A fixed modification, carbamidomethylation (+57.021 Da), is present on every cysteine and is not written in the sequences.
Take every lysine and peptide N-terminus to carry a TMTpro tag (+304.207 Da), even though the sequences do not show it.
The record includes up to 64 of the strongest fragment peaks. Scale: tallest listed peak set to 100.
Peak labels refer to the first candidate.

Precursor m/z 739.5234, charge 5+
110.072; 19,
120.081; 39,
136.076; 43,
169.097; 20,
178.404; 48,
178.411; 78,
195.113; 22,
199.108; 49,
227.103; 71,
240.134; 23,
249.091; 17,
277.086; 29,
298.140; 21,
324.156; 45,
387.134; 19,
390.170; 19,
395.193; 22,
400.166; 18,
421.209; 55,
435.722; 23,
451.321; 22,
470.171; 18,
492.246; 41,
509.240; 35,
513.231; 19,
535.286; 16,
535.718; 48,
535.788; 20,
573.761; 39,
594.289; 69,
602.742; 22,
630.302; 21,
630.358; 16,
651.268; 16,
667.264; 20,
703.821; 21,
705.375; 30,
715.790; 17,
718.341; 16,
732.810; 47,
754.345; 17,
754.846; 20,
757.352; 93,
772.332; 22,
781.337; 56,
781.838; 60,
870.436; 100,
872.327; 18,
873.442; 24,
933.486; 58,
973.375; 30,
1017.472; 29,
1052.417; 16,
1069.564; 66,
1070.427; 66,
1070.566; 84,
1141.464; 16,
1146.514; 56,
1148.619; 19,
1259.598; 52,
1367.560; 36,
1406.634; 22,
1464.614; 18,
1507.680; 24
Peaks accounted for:
- y4, 513.231
- y7 +EDD, 872.327
- y8 +T, 973.375
- y9 +P, 1070.427
- y9^2+, 535.718
- y10 +A, 1141.464
- y12 +PE, 1367.560
- y13 +P, 1464.614
- y13^2+, 732.810
- y14^2+ +P, 781.337
- b2 +CE, 594.289
- b3 +Y, 757.352
- b4 +L, 870.436
- b5 +M(+15.99), 1017.472
- b6 +E, 1146.514
- b7 +L, 1259.598
- b8 +M(+15.99), 1406.634
- b9 +T, 1507.680
- y9-18, 1052.417
- y14-18^2+, 772.332
- internal PA, 169.097
- internal PP, 195.113
- internal TP, 199.108
- internal PE, 227.103
- internal PAA, 240.134
- internal M(+15.99)T, 249.091
- internal M(+15.99)E, 277.086
- internal PEA, 298.140
- internal PEP, 324.156
- internal CPE, 387.134
- internal LM(+15.99)E, 390.170
- internal PPEA, 395.193
- internal PAAC, 400.166
- internal PEPP, 421.209
- internal PPPEA, 492.246
- Imm-H, 110.072
- Imm-Y, 136.076
- y14^2+ isotope, 781.838
Best match: CEYLM(+15.99)ELM(+15.99)TPAACPEPPPEAPTEDDHDEL
Confidence in the match: 99%
PTMs: oxidation on M5 and oxidation on M8; Chemical formula: C150[13C]7H238N34[15N]2O58S4; Theoretical neutral mass: 3692.5839 Da; Precursor mass error: -0.9 ppm; Cleavages seen: 16 of 28; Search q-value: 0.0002; Protein match: Glucosidase 2 subunit beta (PRKCSH, P14314); Protein's organism: Homo sapiens; Order not shown by the fragments: C1-E2, P10-E15, P18-E19, E23-D25, H26-L29

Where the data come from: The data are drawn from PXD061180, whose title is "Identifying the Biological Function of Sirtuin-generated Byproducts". Source organism: Homo sapiens. Recorded for this sample: strain: HCT116; material: cell lysate; extract: soluble fraction after 48-58 °C heat gradient; multiplexed treatments: water control, O-acetyl-ADP-ribose, ADP-ribose, nicotinamide, NAD, AMP (1 mM each). The protein sample was treated with trypsin for digestion. MS/MS on Orbitrap Fusion Lumos, fragmentation by HCD.